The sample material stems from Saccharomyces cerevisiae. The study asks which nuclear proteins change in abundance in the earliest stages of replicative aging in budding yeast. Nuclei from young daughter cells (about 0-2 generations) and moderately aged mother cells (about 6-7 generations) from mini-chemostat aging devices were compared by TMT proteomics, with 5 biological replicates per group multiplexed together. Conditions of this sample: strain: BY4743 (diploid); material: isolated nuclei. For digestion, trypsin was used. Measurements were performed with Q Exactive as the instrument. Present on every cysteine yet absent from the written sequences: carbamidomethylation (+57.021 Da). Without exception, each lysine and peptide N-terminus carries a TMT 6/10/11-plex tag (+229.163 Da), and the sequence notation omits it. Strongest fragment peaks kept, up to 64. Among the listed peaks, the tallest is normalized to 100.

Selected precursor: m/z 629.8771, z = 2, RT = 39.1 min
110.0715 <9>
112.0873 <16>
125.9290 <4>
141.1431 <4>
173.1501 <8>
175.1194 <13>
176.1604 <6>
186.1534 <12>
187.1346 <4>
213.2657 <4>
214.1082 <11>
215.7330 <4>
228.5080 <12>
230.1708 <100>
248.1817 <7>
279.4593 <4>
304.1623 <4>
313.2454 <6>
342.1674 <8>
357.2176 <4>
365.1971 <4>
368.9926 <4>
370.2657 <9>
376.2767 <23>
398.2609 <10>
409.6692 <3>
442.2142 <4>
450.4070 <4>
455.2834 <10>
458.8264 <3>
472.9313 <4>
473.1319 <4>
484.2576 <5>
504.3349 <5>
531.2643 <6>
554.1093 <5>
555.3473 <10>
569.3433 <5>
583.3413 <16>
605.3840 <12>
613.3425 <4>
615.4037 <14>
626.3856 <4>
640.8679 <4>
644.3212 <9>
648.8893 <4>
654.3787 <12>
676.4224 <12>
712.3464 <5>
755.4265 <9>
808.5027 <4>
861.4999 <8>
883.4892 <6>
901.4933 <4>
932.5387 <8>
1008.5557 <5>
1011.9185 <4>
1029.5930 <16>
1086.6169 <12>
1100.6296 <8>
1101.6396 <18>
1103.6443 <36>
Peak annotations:
tag ion: 230.1708
a2: 370.2657
y1: 376.2767
b2: 398.2609
b3: 455.2834
y2: 504.3349
a4: 555.3473
b4: 583.3413
y3: 605.3840
a5: 626.3856
b5: 654.3787
y4: 676.4224
b6: 755.4265
y6: 861.4999
b7: 883.4892
y7: 932.5387
Best hit: PAGQATQK
Match confidence: firm, 99%
Elemental formula: C49[13C]8H97N13[15N]2O16
Calculated mass: 1257.7447 Da
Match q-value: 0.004
Measured neutral mass: 1257.740 Da
Residues whose order the peaks leave open: none